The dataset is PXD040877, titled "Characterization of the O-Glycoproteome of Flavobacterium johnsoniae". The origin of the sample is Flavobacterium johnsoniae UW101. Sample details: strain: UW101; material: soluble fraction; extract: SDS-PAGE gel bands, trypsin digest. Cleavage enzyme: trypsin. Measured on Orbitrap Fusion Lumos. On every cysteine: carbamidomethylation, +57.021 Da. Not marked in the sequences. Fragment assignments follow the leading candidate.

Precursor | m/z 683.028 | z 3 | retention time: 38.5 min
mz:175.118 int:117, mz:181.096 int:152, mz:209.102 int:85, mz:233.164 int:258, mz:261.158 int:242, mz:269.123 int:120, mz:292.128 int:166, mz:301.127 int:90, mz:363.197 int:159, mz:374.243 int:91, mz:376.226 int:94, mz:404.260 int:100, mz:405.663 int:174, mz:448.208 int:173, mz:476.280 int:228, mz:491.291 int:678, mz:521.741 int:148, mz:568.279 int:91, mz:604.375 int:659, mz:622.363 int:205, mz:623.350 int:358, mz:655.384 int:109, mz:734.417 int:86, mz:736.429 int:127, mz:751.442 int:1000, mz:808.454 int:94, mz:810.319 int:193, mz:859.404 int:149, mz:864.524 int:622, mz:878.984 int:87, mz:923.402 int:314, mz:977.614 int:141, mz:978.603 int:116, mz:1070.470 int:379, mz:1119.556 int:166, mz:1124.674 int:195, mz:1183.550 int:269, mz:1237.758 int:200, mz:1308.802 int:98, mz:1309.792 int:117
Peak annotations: 209.10 = int(HA), 233.16 = int(LF-28), 261.16 = int(LF), 292.13 = b2, 301.13 = int(YH), 374.24 = int(LFL), 376.23 = y6^2, 404.26 = y3, 405.66 = b6^2, 491.29 = y4, 604.38 = y5, 734.42 = y6-17, 751.44 = y6, 810.32 = b6, 859.40 = b7-64, 864.52 = y7, 923.40 = b7, 977.61 = y8, 1070.47 = b8, 1119.56 = b9-64, 1124.67 = y9, 1183.55 = b9, 1237.76 = y10, 1308.80 = y11
ID: YQM(ox)YHALFLLFLSTRK (secure, 99%)
PTMs: oxidation on M3
Molecular formula: C98H147N23O23S
Theoretical neutral mass: 2046.0761 Da
Share of listed intensity explained: 73%
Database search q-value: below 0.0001
Stretches of unproven order: Y1-Q2, M3-H5, T14-K16